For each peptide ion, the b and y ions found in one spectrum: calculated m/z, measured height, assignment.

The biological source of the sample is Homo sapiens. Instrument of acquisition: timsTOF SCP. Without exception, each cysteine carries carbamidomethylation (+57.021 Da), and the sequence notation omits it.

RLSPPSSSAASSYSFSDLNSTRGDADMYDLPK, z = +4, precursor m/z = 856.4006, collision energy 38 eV
[357.22, 55] [b_3] [454.28, 48] [b_4] [472.28, 57] [y_4] [477.75, 34] [b_10^2] [521.27, 100] [b_11^2]
[534.24, 40] [y_9^2] [635.34, 26] [y_5] [640.80, 88] [y_11^2] [812.43, 46] [b_8] [848.40, 19] [y_15^2]
[883.46, 39] [b_9] [905.92, 52] [y_16^2] [954.50, 44] [b_10] [1022.97, 44] [y_18^2] [1041.53, 45] [b_11]
[1148.02, 12] [y_20^2] [1236.08, 54] [b_24^2] [1695.80, 7] [y_15]

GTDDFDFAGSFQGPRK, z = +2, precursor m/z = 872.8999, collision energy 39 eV
[389.13, 84] [b_4] [400.27, 49] [y_3] [457.29, 42] [y_4] [536.20, 93] [b_5] [585.35, 65] [y_5]
[651.23, 77] [b_6] [732.42, 72] [y_6] [798.29, 35] [b_7] [819.45, 100] [y_7] [869.33, 74] [b_8]
[876.47, 74] [y_8] [947.51, 35] [y_9]

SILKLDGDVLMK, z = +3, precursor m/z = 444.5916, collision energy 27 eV
[147.11, 11] [y_1] [391.24, 82] [y_3] [605.33, 69] [y_5] [777.38, 90] [y_7] [890.47, 69] [y_8]
[1018.56, 100] [y_9]

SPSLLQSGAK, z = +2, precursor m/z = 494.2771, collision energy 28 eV
[272.12, 19] [b_3] [275.17, 26] [y_3] [362.20, 45] [y_4] [385.21, 25] [b_4] [490.26, 46] [y_5]
[498.29, 13] [b_5] [603.35, 13] [y_6] [626.35, 28] [b_6] [713.38, 14] [b_7] [716.43, 100] [y_7]
[770.40, 15] [b_8] [803.46, 85] [y_8] [900.51, 16] [y_9]

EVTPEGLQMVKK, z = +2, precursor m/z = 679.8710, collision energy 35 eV
[229.12, 60] [b_2] [275.21, 41] [y_2] [330.17, 39] [b_3] [427.22, 38] [b_4] [505.32, 36] [y_4]
[556.26, 29] [b_5] [613.28, 30] [b_6] [633.38, 41] [y_5] [726.37, 54] [b_7] [746.46, 24] [y_6]
[803.48, 58] [y_7] [932.52, 48] [y_8] [985.47, 36] [b_9] [1029.58, 100] [y_9] [1084.53, 15] [b_10]
[1130.62, 4] [y_10]

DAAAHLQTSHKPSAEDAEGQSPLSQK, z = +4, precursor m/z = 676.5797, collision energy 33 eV
[286.67, 90] [y_5^2] [330.19, 67] [y_6^2] [354.18, 23] [b_7^2] [362.20, 67] [y_3] [572.34, 53] [y_5]
[644.80, 34] [y_12^2] [659.37, 47] [y_6] [672.84, 75] [b_13^2] [680.32, 35] [y_13^2] [772.37, 38] [y_15^2]
[772.88, 38] [b_15^2] [787.43, 35] [y_7] [830.39, 32] [b_16^2] [844.45, 100] [y_8] [865.91, 74] [b_17^2]
[930.43, 52] [b_18^2] [1022.97, 42] [b_20^2] [1160.58, 23] [b_11]

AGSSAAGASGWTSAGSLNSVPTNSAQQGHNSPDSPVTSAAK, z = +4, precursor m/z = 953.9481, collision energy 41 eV
[374.17, 45] [b_5] [445.20, 39] [b_6] [573.26, 81] [b_8] [660.29, 39] [b_9] [684.33, 49] [y_14^2]
[717.32, 96] [b_10] [760.42, 17] [y_8] [847.91, 100] [y_17^2] [903.40, 47] [b_11] [948.45, 58] [y_19^2]
[972.50, 39] [y_10] [998.97, 41] [y_20^2] [1004.44, 27] [b_12] [1047.50, 89] [y_21^2] [1059.53, 21] [y_11]
[1091.48, 55] [b_13] [1097.03, 15] [y_22^2] [1140.55, 79] [y_23^2] [1162.51, 29] [b_14] [1197.57, 53] [y_24^2]

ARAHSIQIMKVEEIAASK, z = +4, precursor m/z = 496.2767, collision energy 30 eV
[376.22, 42] [y_4] [382.71, 100] [b_7^2] [423.73, 31] [y_8^2] [436.24, 47] [b_4] [439.25, 70] [b_8^2]
[523.27, 44] [b_5] [568.82, 58] [b_10^2] [618.35, 40] [y_6] [618.36, 27] [b_11^2] [636.36, 42] [b_6]
[673.87, 37] [y_12^2] [730.41, 34] [y_13^2] [747.39, 28] [y_7] [747.40, 24] [b_13^2] [764.42, 31] [b_7]
[846.46, 39] [y_8] [974.55, 26] [y_9] [1008.54, 11] [b_9] [1105.59, 48] [y_10]

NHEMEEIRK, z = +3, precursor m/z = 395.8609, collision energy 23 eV
[381.15, 57] [b_3] [416.30, 73] [y_3] [536.27, 100] [y_8^2] [545.34, 57] [y_4] [641.23, 39] [b_5]
[674.38, 54] [y_5] [770.28, 49] [b_6]